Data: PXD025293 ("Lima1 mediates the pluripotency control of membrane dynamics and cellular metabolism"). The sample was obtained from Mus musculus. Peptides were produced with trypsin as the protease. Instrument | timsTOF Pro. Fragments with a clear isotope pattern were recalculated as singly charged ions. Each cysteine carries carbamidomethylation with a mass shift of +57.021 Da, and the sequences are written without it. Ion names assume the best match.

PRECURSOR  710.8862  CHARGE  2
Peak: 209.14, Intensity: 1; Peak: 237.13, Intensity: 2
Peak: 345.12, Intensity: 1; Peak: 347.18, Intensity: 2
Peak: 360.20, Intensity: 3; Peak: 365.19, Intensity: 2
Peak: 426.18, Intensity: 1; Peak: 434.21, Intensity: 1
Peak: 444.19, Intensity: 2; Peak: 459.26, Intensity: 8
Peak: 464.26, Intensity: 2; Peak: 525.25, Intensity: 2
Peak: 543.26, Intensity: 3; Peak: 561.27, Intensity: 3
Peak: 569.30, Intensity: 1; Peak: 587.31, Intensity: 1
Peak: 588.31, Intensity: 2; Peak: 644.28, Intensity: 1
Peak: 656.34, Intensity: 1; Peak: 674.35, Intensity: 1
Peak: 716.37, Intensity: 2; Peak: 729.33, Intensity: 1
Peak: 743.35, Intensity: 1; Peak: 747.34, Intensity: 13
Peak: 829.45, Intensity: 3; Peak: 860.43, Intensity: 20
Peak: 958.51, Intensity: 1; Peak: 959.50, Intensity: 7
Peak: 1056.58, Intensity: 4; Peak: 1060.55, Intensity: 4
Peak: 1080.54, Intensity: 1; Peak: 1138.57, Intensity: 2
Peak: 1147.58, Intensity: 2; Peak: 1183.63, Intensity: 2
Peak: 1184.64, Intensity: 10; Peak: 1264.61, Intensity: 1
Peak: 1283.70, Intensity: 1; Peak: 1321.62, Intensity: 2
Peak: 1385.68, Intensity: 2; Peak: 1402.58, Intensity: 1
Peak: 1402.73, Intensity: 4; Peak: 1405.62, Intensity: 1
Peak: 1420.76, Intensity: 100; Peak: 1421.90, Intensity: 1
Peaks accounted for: 360.20 is y3, 588.31 is y5, 716.37 is y6, 829.45 is y7, 1056.58 is y9, 1184.64 is y10, 1283.70 is y11, 237.13 is b2, 365.19 is b3, 464.26 is b4, 347.18 is b3-H2O, 209.14 is a2, 1420.76 is p
What it could be:
#1 HVQVQLQLDNAR (high, 99%)
Calculated mass: 1419.7583 Da; Precursor error: -0.3 ppm; Explained intensity: 59%; Backbone bonds with an ion: 8 of 11; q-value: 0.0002; Organism: Mus musculus; Residues the ladder does not order: L8-D9, N10-R12